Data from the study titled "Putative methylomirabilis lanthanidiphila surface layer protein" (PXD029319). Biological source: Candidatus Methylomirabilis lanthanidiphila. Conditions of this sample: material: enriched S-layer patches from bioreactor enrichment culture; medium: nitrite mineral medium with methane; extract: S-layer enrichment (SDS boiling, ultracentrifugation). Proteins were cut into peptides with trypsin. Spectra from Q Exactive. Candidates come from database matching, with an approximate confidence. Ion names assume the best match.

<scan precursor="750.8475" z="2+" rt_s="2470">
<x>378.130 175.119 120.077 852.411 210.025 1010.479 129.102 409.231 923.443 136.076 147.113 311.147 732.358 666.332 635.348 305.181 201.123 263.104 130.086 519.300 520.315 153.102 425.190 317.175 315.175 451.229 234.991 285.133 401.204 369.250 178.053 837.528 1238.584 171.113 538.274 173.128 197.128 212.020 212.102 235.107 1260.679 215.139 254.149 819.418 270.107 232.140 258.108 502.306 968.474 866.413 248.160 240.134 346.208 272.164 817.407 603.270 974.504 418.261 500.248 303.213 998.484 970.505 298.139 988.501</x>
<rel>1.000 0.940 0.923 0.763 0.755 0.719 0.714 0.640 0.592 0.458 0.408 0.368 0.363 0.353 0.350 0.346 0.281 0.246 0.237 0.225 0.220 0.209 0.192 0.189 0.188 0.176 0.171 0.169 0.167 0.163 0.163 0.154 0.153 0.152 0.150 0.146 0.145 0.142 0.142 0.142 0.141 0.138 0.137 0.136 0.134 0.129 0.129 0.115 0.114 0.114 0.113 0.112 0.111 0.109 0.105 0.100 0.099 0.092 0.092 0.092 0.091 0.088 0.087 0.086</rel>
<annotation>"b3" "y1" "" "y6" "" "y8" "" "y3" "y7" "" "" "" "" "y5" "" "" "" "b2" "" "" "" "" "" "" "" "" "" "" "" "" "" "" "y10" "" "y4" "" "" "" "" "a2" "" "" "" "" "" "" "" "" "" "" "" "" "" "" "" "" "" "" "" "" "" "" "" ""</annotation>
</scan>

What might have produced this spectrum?
FDDLSAWQEPHR
Confidence in the match: almost certain

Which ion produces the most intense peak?
m/z 378.130: b3, the first 3 residues (FDD), charge 1+.

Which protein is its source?
Cytochrome c-type biogenesis protein cycK (MELA_02502, A0A564ZLY4), residues 543 to 554.